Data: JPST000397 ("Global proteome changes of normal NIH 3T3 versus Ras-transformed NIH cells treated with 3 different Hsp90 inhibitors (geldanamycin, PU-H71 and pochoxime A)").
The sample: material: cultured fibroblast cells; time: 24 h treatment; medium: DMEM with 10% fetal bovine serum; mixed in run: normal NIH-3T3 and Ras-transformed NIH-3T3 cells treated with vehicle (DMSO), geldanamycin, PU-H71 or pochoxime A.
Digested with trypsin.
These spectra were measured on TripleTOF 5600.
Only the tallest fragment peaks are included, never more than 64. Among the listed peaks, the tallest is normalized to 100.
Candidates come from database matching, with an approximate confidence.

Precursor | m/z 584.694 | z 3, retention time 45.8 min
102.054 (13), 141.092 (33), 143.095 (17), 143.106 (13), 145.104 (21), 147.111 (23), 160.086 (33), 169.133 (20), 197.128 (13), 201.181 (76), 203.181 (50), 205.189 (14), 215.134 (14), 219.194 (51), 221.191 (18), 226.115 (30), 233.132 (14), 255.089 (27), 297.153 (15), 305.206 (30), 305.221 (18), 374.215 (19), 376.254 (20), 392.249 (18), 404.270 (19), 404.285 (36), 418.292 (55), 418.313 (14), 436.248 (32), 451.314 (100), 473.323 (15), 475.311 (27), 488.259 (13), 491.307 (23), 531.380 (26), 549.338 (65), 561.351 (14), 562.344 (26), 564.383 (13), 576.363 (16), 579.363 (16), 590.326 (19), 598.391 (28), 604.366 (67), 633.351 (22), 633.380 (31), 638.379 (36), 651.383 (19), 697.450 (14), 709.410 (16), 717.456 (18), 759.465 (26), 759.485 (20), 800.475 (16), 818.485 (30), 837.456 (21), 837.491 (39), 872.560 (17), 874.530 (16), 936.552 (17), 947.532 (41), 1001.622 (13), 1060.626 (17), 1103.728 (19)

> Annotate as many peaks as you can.
y1 +K(+304.21)	451.31
b1 +(+304.21)-V	404.29
b2 +A	475.31
b3 +E	604.37
b4 +I	717.46
b5 +T	818.49
b6 +E	947.53
b7 +L	1060.63
y2-NH3	562.34
b5-H2O	800.48
a3	576.36
imm(E)	102.05

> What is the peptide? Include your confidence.
1. (+304.21)-VAEITELIQK(+304.21)	0.99

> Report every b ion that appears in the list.
b1, b2, b3, b4, b5, b6 and b7.

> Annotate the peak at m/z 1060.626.
m/z: 1060.626 | Ion: b7 | Description: the first 7 residues (VAEITEL), charge 1+

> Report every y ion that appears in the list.
y1.